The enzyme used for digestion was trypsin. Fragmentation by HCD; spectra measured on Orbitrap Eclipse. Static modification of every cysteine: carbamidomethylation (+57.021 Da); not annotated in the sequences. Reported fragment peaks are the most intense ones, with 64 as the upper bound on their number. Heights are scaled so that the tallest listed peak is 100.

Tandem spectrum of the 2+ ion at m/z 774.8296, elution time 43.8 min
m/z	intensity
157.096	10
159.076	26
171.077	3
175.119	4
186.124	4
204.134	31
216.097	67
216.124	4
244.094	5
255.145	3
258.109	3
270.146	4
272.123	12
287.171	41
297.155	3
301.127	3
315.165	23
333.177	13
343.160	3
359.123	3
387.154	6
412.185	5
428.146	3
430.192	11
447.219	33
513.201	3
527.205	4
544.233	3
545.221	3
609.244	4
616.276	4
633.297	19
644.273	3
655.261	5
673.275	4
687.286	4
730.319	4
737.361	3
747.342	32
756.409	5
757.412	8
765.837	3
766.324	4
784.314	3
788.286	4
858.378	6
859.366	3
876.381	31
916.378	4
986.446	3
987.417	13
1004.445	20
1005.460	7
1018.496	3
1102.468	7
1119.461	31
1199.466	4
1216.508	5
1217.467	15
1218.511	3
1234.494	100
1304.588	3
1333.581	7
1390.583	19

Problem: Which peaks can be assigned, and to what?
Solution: 157.096 internal GV, 159.076 b2, 186.124 y2-H2O, 204.134 y2, 216.097 b3, 244.094 internal DQ, 258.109 internal QE, 272.123 internal GVD, 287.171 a4, 297.155 b4-H2O, 301.127 internal NW, 315.165 b4, 333.177 y3, 343.160 internal AGVD, 412.185 b5-H2O, 430.192 b5, 447.219 y4, 527.205 b6-H2O, 545.221 b6, 609.244 y10-NH3^2+, 616.276 y5-NH3, 633.297 y5, 655.261 b7-H2O, 673.275 b7, 687.286 y12-NH3^2+, 730.319 y6-NH3, 747.342 y6, 766.324 prec-NH3^2+, 784.314 b8-H2O, 858.378 y7-H2O, 859.366 y7-NH3, 876.381 y7, 987.417 y8-NH3, 1004.445 y8, 1119.461 y9, 1199.466 b11-NH3, 1217.467 y10-NH3, 1234.494 y10, 1390.583 y12

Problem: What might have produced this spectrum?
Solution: {"SAGVDDQENWNEGK": "confident"}

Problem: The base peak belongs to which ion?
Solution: What appears at m/z 1234.494 is y10, namely the last 10 residues (DDQENWNEGK), charge 1+.

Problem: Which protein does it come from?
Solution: Cytosol aminopeptidase (Lap3, A0A098KXE1), residues 105 to 118; the same sequence is also encoded elsewhere (other genes: 2).